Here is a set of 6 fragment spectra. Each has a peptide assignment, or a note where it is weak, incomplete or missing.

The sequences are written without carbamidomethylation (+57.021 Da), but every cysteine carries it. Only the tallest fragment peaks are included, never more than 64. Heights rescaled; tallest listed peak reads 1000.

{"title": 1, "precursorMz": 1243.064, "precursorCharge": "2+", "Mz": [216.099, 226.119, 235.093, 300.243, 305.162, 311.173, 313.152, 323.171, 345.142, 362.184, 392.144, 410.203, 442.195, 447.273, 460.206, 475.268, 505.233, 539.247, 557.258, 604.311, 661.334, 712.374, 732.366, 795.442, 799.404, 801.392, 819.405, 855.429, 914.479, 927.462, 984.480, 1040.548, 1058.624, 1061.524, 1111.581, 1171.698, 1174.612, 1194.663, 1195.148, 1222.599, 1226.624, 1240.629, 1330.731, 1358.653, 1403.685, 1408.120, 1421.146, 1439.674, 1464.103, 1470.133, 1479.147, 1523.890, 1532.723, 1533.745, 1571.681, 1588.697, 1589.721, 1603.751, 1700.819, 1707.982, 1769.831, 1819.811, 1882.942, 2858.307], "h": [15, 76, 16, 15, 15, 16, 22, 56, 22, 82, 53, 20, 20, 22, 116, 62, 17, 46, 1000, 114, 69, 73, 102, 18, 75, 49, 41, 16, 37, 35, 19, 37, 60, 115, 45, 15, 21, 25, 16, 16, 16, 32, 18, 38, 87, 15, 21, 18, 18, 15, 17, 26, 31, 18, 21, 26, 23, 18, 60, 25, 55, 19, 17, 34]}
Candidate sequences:
- FEDLLS[Phospho]PAEYEALQSPSEAFR[Label:13C(6)] [high, 99%]
Bonds covered: 12 of 20 | Taxon: Homo sapiens
Peak identities:
- 313.152: int(QSP)
- 392.144: b3
- 505.233: b4
- 712.374: y6
- 799.404: y7
- 855.429: b8-98
- 927.462: y8
- 984.480: b9-98
- 1040.548: y9
- 1111.581: y10
- 1222.599: y11-18
- 1240.629: y11
- 1403.685: y12
- 1532.723: y13
- 1603.751: y14
- 1700.819: y15
- 1769.831: y16-98
- 1882.942: y17-98

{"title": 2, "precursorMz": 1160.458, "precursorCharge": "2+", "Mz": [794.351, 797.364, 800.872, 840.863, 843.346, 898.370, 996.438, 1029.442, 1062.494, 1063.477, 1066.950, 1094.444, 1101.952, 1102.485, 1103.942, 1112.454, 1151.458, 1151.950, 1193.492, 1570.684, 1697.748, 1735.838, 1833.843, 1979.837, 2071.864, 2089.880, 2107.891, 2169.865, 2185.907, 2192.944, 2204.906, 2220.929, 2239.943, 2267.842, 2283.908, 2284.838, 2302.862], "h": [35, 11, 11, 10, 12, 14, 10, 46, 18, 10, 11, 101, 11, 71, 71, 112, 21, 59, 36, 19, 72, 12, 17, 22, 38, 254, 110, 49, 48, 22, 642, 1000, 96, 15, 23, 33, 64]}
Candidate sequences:
- NQGGYDR[Label:13C(6)]YS[Phospho]GGNYR[Label:13C(6)]DNYDN [fairly high, 90%]
Bonds covered: 6 of 18 | Taxon: Homo sapiens
Peak identities:
- 794.351: y13-98^2
- 797.364: b7
- 840.863: b14^2
- 843.346: y13^2
- 898.370: b15^2
- 1029.442: b9-98
- 1094.444: b18^2
- 1151.458: p-18^2
- 1151.950: p-17^2
- 1193.492: y10
- 1697.748: b15-98
- 1979.837: y17-98
- 2089.880: b18-98
- 2107.891: y18-98
- 2169.865: b18-18

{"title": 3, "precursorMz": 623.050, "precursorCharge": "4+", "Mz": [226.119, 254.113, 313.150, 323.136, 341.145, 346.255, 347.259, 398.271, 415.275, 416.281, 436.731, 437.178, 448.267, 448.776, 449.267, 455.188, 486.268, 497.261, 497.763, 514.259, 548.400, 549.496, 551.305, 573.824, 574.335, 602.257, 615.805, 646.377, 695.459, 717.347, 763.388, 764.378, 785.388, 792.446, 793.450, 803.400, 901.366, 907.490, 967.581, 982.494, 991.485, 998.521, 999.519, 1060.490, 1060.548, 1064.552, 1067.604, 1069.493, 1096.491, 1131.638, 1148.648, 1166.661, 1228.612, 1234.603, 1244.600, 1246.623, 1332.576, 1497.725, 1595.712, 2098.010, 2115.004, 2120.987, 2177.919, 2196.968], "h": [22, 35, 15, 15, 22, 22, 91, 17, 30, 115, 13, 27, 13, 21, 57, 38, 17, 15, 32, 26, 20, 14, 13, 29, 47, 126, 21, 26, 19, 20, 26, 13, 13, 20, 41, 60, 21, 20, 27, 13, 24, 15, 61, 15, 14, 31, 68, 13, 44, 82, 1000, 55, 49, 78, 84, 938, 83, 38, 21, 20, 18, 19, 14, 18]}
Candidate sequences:
- R[Label:13C(6)]QLSHDHES[Phospho]VGPPSLDAQPNSK[Label:2H(4)] [low, 40%]
- R[Label:13C(6)]QLS[Phospho]HDHESVGPPSLDAQPNSK[Label:2H(4)] [very low, 20%]
The fragments leave the site open.
Peak identities, assuming the first:
- 449.267: y4
- 763.388: y7
- 991.485: b8-18
- 1060.490: b19-18^2
- 1060.548: y10
- 1069.493: b19^2
- 1234.603: b11-98
- 1332.576: b11
- 1595.712: b14-18

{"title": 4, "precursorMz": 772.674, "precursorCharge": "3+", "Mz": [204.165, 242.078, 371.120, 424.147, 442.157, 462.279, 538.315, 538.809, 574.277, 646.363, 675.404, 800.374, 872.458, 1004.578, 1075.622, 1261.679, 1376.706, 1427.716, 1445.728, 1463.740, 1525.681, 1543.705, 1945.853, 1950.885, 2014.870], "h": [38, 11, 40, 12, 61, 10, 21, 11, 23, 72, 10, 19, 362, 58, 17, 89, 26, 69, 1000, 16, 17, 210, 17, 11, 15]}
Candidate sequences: no confident match

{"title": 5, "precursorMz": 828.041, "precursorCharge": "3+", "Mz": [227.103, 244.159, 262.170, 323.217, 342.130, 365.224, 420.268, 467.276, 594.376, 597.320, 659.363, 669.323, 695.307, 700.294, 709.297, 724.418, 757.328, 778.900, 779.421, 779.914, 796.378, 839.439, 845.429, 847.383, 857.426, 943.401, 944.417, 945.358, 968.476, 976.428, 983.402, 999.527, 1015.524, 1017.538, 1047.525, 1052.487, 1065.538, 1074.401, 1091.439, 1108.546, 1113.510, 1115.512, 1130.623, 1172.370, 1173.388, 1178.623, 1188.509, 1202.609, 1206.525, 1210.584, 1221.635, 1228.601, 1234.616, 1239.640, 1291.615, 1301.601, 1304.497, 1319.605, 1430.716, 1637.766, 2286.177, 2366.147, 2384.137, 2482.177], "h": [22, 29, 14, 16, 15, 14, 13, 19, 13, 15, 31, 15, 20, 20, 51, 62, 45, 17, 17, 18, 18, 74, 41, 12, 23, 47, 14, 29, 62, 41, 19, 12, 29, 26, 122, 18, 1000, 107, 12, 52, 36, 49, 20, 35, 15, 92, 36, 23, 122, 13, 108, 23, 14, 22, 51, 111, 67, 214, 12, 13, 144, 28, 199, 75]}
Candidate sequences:
- LSGR[Label:13C(6)]S[Phospho]CS[Phospho]EEK[Label:2H(4)]IPEDGSLNTTK[Label:2H(4)] [medium, 75%]
- LS[Phospho]GR[Label:13C(6)]SCS[Phospho]EEK[Label:2H(4)]IPEDGSLNTTK[Label:2H(4)] [very low, 5%]
- LS[Phospho]GR[Label:13C(6)]S[Phospho]CSEEK[Label:2H(4)]IPEDGSLNTTK[Label:2H(4)] [very low, 5%]
The fragments leave the site open.
Taxon: Homo sapiens
Peak identities, assuming the first:
- 227.103: int(PE)
- 244.159: int(EK[Label:2H(4)]-18)
- 262.170: int(EK[Label:2H(4)])
- 342.130: int(PED)
- 420.268: b4
- 467.276: y4
- 700.294: b11-18^2
- 709.297: b11^2
- 724.418: y7
- 839.439: y8
- 945.358: b8-98
- 968.476: y9
- 1047.525: y10-18
- 1065.538: y10
- 1074.401: b9-98
- 1172.370: b9
- 1178.623: y11
- 1206.525: b10-98
- 1304.497: b10
- 1319.605: b11-98

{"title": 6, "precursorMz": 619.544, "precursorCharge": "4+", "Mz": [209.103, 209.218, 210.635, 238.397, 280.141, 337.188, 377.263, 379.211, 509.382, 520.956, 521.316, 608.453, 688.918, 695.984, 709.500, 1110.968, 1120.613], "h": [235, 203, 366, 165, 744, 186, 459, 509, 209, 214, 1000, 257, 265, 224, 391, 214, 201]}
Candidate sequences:
- AAHVPENS[Phospho]DT[Phospho]EQDVLTVK[Label:2H(4)]PVR[Label:13C(6)] [fairly high, 90%]
Bonds covered: 6 of 20 | Taxon: Homo sapiens
Peak identities:
- 209.103: int(AH)
- 280.141: b3
- 377.263: y3
- 379.211: b4
- 509.382: y4
- 608.453: y5
- 688.918: y12-98^2
- 709.500: y6

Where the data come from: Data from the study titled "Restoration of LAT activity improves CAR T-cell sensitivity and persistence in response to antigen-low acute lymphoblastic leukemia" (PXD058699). Derived from Homo sapiens. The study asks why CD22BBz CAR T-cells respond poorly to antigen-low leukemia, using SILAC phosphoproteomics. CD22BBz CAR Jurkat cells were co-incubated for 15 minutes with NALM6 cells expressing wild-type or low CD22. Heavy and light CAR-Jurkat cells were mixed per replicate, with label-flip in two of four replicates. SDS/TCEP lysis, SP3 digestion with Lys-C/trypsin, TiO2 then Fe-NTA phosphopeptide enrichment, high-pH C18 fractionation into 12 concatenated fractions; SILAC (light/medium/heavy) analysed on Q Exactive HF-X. The digesting enzyme was trypsin. The instrument used was Q Exactive HF-X. Where isotope peaks gave a fragment's charge, it was converted to its singly charged m/z.